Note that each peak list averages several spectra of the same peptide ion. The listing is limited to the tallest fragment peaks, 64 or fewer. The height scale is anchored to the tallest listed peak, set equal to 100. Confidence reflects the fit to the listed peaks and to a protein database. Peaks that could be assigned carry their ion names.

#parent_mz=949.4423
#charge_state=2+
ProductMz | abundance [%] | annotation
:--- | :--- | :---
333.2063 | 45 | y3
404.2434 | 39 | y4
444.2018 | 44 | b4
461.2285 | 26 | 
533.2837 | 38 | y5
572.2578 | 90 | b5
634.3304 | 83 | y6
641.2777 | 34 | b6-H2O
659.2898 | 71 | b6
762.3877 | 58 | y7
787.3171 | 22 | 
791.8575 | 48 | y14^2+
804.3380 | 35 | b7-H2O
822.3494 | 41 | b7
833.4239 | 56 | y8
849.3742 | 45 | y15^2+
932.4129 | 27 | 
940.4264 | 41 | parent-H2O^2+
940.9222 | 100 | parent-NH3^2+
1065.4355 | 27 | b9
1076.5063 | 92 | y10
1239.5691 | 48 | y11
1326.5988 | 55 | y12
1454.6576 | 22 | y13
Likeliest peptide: SLDQQSYQDAQTEASVK (very strong)
PTMs: none
Calculated mass: 1896.8701 Da
Intensity explained: 94%
Cleavages seen: 12 of 16
Residues the ladder does not order: S1-L2, Q8-D9, S15-K17

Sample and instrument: Species: Zea mays. Fragmentation used: CID.